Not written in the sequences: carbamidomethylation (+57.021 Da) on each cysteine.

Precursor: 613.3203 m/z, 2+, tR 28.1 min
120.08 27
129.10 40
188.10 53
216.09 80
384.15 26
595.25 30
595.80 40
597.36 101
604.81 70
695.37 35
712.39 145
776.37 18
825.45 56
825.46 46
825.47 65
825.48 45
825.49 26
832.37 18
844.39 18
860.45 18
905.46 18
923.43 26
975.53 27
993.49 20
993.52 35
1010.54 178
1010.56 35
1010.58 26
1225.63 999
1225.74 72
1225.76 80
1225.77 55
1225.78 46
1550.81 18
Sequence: NTGQLDFFKR
Confidence: 99%
Cleavages seen: 6 of 9
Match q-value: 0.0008
Protein: Tenascin-N (Tnn, Q80Z71)
Protein's organism: Mus musculus
Measured neutral mass: 1224.626 Da
Annotated peaks:
1225.63: prec
1010.54: y8
712.39: y5
597.36: y4
604.81: prec-NH3++
188.10: a2
825.46: y6
993.52: y8-NH3
384.15: b4-NH3
923.43: b8
776.37: b7

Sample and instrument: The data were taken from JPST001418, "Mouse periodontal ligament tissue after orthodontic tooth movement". Taxonomy: Mus musculus. Sample details: strain: C57BL/6J; material: periodontal ligament, mesial side (compression); treatment: none (contralateral control molar); time: 14 days. The proteins had been digested by trypsin. Note that the instrument was TripleTOF 5600.